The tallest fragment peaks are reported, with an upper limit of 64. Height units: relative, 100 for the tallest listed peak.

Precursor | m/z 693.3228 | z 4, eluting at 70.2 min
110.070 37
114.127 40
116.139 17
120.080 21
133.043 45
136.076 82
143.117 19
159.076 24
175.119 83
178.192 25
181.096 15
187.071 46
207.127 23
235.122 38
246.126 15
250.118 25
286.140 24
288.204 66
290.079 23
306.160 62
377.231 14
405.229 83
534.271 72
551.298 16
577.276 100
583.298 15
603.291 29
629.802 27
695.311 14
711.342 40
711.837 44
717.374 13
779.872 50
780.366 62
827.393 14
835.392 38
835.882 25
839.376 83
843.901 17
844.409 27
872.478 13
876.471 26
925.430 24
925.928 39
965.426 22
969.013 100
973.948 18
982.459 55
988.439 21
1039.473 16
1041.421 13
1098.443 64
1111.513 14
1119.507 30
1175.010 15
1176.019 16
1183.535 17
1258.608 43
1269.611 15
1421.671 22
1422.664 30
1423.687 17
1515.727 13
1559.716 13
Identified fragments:
110.070,immonium H
120.080,immonium F
133.043,immonium C(cam)
136.076,immonium Y
159.076,int DA-28
175.119,y1
187.071,int DA
207.127,a2
235.122,b2
286.140,int DAV
288.204,y2
290.079,int EC(cam)
306.160,b3
405.229,b4
534.271,b5
577.276,y4
629.802,y10^2
711.342,y11^2
779.872,y12^2
835.392,y13-17^2
839.376,y6
843.901,y13^2
844.409,y13^2 13C
925.430,y14^2
925.928,y14^2 13C
973.948,y15-17^2
982.459,y15^2
1041.421,y8
1098.443,y9
1175.010,y18-17^2
1183.535,y18^2
1258.608,y10
1421.671,y11
1422.664,y11 13C
Ranked matches: {"(me2+4)-SDAVEC(cam)LNYQHYK(me2+4)GSDFDC(cam)ELR": 0.90}
Precursor error: +0.2 ppm; Cleavages seen: 16 of 21; Source protein: Heterogeneous nuclear ribonucleoprotein K (Hnrnpk, P61979); Position in protein: 127-148; Taxon: Mus musculus

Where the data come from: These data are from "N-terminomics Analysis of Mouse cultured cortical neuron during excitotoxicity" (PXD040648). Sample from Mus musculus. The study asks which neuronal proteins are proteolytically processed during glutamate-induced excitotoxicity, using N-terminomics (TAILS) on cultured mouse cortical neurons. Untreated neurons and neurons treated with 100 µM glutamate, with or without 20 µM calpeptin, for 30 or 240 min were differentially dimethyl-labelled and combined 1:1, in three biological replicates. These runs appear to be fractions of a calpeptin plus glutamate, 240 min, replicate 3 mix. The sample: strain: C57BL/6; material: primary cortical neurons (embryonic, 7 days in vitro); medium: neurobasal medium with B27; extract: N-terminal peptide enrichment (TAILS); fraction: fraction 2. Digestion of the proteins employed trypsin. MS/MS on LTQ Orbitrap, fragmentation by HCD.